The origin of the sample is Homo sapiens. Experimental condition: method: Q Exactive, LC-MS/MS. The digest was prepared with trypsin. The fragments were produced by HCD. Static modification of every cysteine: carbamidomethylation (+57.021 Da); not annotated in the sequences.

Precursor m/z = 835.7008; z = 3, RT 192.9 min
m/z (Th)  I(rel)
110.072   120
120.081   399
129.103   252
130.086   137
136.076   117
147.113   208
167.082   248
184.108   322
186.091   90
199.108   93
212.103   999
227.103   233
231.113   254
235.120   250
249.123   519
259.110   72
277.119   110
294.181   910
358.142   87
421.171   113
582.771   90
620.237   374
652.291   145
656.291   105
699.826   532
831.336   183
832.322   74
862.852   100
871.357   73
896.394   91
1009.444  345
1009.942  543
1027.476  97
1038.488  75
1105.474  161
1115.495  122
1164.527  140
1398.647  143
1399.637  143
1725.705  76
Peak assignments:
147.113 y1+
294.181 y2+
652.291 y6+
1027.476 y9+
1164.527 y10+
582.771 y10++
1398.647 y12+
699.826 y12++
896.394 y15++
1009.444 y17++
277.119 b2+
129.103 y1-H2O+
130.086 y1-NH3+
259.110 b2-H2O+
249.123 a2+
184.108 internal PN-CO
199.108 internal PE-CO
212.103 internal PN
227.103 internal PE
235.120 internal PH
358.142 internal PEM
620.237 internal PEMFD
110.072 immonium H
120.081 immonium F
1009.942 y17++ isotope
Matches:
1. EFPNPEMFDPHHFLDEGGN[+0.9840]FK	0.90
Mods: deamidation on N19
Chemical formula: C115H153N27O35S
Mass error: +2.5 ppm
Bond coverage: 9 of 20
Observed mass: 2504.081 Da
Order not shown by the fragments: E1-F2, P3-N4, P5-E6, M7-D9, P10-H11, F13-D15, E16-N19